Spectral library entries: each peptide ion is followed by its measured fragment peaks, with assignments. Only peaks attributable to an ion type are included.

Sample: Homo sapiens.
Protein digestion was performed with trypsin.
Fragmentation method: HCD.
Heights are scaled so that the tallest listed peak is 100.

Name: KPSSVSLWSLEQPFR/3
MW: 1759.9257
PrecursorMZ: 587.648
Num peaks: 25
120.080 18 imm(F)
159.091 100 imm(W)
173.128 21 int SL-CO
175.119 27 y1
201.123 12 int SL
210.124 10 y3^2
226.155 9 b2
322.187 12 y2
402.212 33 y3-NH3
419.239 62 y3
458.225 7 int SLEQ
499.289 9 b5
529.290 10 y4-H2O
530.272 10 y4-NH3
547.296 44 y4
568.311 12 b6-H2O
658.328 14 y5-H2O
676.340 71 y5
681.398 12 b7-H2O
699.402 49 b7
789.422 39 y6
876.455 75 y7
885.478 13 b8
954.499 15 b9-H2O
972.512 18 b9
Conf.: 0.99

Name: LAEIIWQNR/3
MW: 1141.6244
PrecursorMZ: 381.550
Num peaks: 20
157.134 30 a2
159.092 100 imm(W)
175.120 29 y1
185.129 62 b2
199.182 7 int II-CO
201.088 15 int AE
215.140 11 int EI-CO
227.176 8 int II
243.135 13 int EI
272.136 18 y2-NH3
286.178 7 a3
289.163 30 y2
314.172 87 b3
399.211 13 y3-H2O
399.262 20 a4
400.196 39 y3-NH3
417.222 74 y3
427.258 22 b4
603.303 64 y4
716.389 9 y5
Conf.: 0.99